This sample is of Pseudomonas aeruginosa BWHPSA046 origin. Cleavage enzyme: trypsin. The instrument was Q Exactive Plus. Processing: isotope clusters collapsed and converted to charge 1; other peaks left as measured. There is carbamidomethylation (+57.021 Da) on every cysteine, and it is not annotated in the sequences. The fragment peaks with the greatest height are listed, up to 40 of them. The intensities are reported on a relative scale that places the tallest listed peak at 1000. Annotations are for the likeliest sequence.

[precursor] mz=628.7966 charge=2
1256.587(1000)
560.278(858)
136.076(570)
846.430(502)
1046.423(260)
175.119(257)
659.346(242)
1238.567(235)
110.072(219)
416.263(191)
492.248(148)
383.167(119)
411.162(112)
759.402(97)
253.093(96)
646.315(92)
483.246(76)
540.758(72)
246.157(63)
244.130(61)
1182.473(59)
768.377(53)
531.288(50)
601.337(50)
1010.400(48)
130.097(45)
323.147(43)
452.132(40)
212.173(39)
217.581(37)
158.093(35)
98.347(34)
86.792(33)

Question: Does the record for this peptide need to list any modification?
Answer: No modification to report.

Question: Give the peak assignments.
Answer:
ion	m/z
parent	1256.587
y8	846.430
y1	175.119
immonium H	110.072
y4	416.263
y9++	492.248
a4	383.167
b4	411.162
y7	759.402
y6	646.315
y9-H2O++	483.246
y10-H2O++	540.758
y5	531.288
y1-NH3	158.093

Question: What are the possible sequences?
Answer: SADHSLDDAAVR
How sure: firm

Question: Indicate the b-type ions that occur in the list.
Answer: b4.

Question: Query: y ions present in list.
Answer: y1, y4, y5, y6, y7, y8 and y9.

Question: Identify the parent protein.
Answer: NUDIX domain-containing protein (CAZ10_01920, A0A081HRX2), residues 50 to 61 (other genes whose proteins hold it: 3).